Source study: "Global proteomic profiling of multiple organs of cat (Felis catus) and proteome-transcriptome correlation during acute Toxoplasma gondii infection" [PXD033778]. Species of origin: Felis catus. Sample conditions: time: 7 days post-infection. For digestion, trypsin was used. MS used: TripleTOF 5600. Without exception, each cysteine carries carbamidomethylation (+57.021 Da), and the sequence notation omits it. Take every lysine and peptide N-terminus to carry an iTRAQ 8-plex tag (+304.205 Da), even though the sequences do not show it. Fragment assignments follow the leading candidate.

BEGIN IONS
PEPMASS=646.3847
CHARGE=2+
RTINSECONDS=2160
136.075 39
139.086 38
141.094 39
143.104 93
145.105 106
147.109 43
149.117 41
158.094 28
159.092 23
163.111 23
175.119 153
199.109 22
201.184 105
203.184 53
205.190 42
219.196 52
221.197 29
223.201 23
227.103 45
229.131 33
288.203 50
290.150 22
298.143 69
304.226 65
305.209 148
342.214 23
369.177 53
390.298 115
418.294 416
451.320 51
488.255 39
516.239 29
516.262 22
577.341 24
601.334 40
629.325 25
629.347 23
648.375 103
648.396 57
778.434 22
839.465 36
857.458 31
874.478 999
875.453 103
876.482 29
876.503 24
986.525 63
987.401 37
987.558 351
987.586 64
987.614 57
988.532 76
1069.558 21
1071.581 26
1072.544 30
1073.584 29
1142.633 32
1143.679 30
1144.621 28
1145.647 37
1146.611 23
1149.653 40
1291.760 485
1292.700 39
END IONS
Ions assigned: 158.094: y1-NH3; 175.119: y1; 229.131: y2-NH3; 290.150: int(AAF); 305.209: cleaved tag; 342.214: y3-NH3; 369.177: int(PEAA); 390.298: a1; 418.294: b1; 516.239: int(PEAAF); 577.341: y5; 629.325: int(PEAAFL); 648.375: y6; 857.458: y8-NH3; 874.478: y8; 1291.760: p
Putative peptide: LPEAAFLAR
Estimated probability: 0.95
Alternatives: -
PTMs: only the fixed ones
Calculated monoisotopic mass: 1290.7603 Da
Mass error: -4.2 ppm
Explained intensity: 53%
Cleavages seen: 4 of 8
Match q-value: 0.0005
Protein's organism: Felis catus